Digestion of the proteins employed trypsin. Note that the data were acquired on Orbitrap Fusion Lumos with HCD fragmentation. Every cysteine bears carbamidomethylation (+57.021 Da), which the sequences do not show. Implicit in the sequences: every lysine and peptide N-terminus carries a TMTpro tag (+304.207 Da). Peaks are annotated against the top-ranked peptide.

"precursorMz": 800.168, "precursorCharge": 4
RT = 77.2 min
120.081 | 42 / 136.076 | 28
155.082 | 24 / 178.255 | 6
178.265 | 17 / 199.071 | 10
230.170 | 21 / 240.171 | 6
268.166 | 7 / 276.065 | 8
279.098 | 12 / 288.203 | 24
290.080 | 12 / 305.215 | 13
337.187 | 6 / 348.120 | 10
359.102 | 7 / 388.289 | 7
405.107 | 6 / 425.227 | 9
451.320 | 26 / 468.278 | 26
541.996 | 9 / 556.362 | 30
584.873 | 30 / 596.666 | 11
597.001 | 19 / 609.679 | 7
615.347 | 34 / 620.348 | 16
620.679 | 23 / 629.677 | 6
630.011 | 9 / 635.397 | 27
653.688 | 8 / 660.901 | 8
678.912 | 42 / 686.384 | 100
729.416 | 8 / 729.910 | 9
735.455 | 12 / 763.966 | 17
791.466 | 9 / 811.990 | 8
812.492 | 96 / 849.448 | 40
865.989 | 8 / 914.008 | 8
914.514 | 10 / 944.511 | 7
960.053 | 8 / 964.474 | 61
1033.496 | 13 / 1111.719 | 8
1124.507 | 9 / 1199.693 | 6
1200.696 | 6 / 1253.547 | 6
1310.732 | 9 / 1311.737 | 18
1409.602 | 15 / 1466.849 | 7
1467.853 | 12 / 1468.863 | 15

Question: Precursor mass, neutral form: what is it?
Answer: M = (m/z − 1.00728) × 4 = 3196.643 Da.

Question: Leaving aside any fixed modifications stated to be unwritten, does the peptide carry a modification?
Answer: None to report.

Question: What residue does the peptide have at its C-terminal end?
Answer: Lysine [K].

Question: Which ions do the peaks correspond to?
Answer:
451.32 y1 +K
1111.72 y4 +PMK
556.36 y4 2+
584.87 y5 2+ +G
635.40 y6 2+ +T
678.91 y7 2+ +S
735.46 y8 2+ +I
763.97 y9 2+ +G
812.49 y10 2+ +P
542.00 y10 3+
468.28 b1 +Y
615.35 b2 +F
686.38 b3 +A
849.45 b4 +Y
964.47 b5 +D
1124.51 b6 +C
1253.55 b7 +E
1409.60 b9-H2O
155.08 PG internal
268.17 PGI internal
276.07 DC internal
279.10 YD internal
290.08 CE internal
405.11 DCE internal
120.08 imm. F
136.08 imm. Y
305.22 intact tag

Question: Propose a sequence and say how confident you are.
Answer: YFAYDCESSFPGISTGPMKK
Confidence in the match: secure

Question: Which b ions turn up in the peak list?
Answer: b1, b2, b3, b4, b5, b6 and b7.

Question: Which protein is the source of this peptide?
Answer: Laminin subunit beta-1 (Lamb1, P02469), residues 165 to 184.

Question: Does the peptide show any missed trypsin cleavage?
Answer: The count is 1, after K19.

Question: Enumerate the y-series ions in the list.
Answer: y1, y4, y5, y6, y7, y8, y9 and y10.